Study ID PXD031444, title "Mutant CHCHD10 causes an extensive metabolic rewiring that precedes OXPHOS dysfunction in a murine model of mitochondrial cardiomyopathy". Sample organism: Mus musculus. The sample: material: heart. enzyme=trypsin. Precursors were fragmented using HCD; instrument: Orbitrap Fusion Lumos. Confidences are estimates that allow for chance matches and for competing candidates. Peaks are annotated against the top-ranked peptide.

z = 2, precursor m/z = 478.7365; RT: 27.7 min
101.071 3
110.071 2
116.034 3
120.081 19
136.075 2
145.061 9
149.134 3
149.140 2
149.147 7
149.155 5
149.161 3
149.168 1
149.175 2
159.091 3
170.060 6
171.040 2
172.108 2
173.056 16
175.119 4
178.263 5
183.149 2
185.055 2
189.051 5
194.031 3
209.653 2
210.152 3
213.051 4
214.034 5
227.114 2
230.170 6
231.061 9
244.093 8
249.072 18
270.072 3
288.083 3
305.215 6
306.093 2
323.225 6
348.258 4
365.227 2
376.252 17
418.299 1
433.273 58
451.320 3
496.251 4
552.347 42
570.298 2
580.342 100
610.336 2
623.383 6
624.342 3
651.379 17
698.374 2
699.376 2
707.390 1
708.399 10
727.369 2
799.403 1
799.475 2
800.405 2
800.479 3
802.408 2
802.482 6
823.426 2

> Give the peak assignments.
y1-H2O (116.034), Imm-F (120.081), internal GD-CO (145.061), internal GD (173.056), y2-H2O (231.061), internal AGD (244.093), y2 (249.072), y3-H2O (288.083), intact tag (305.215), y3 (306.093), a1 (348.258), b1 (376.252), b2 (433.273), a3 (552.347), b3 (580.342), a4 (623.383), b4 (651.379), b5 (708.399), b6 (823.426)

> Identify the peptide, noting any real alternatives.
1. (tmtpro)-AGFAGDD [almost certain, 98%]

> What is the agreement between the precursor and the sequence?
Since the calculated m/z is 478.7359, the error works out to +1.3 ppm.